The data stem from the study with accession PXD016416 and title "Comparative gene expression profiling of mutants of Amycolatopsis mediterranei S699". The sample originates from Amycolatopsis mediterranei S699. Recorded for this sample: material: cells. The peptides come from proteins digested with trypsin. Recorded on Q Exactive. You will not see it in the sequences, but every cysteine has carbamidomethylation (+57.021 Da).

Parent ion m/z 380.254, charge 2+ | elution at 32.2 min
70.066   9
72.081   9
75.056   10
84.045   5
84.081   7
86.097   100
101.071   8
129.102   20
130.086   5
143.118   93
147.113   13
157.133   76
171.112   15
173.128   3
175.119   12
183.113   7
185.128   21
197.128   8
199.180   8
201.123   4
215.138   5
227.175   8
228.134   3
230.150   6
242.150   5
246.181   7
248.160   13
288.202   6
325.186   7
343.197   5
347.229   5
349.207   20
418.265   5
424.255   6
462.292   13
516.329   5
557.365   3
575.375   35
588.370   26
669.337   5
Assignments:
ion	m/z
y1 +K	147.11
y2 +T	248.16
y3 +T	349.21
y4 +L	462.29
y5 +L	575.38
b2 +AI	185.13
y1-H2O	129.10
y1-NH3	130.09
y2-H2O	230.15
y5-H2O	557.37
a2	157.13
internal LT-H2O	197.13
internal IL-CO	199.18
internal LT	215.14
internal IL	227.18
K-NH3 immonium	84.08
L/I immonium	86.10
Interpretation: AILLTTK
ID confidence: 0.99
Modified residues: none
Share of listed intensity explained: 58%
Bonds covered: 5 of 6
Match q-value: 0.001
Source protein: Pyridoxamine 5'-phosphate oxidase (RAM_00765, A0A9R0NQA3)
Location: 26-32
Measured neutral mass: 758.493 Da
Residues whose order the peaks leave open: A1-I2